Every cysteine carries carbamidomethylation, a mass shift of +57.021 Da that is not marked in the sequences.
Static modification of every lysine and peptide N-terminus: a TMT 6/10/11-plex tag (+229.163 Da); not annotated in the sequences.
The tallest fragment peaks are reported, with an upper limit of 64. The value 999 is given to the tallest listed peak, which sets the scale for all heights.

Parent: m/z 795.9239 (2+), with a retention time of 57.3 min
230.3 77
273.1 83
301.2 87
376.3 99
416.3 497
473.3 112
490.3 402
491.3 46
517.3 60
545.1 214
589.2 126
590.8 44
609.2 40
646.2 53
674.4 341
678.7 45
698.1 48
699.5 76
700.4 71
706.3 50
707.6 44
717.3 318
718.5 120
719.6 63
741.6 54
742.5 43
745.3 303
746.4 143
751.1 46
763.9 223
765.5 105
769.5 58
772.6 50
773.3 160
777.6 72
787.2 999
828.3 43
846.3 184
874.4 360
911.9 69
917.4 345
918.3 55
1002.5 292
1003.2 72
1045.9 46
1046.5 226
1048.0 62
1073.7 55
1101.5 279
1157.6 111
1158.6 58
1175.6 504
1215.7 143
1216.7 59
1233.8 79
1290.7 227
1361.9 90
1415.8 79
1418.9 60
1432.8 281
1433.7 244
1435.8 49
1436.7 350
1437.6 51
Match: ADEEAEQVNK
Posterior probability: 99%
Mass error: +1.9 ppm | Cleavage: one end was not made by the enzyme
Assignments: {"273.1": "a1", "301.2": "b1", "376.3": "y1", "416.3": "b2", "473.3": "y2-NH3", "490.3": "y2", "491.3": "y2 isotope", "517.3": "a3", "545.1": "b3", "589.2": "y3", "646.2": "a4", "674.4": "b4", "699.5": "y4-H2O", "717.3": "y4", "745.3": "b5", "746.4": "b5 isotope", "787.2": "prec-H2O++", "828.3": "y5-H2O", "846.3": "y5", "874.4": "b6", "917.4": "y6", "918.3": "y6 isotope", "1002.5": "b7", "1046.5": "y7", "1101.5": "b8", "1157.6": "y8-H2O", "1175.6": "y8", "1215.7": "b9", "1216.7": "b9 isotope", "1290.7": "y9"}

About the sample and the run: The sample derives from Paratrimastix pyriformis. Sample details: material: cells; tmt channels: differential centrifugation subcellular fractions (LOPIT). Protease: trypsin. Spectra from Orbitrap Fusion, fragmentation method CID. Fragment m/z values are accurate only to about 0.5.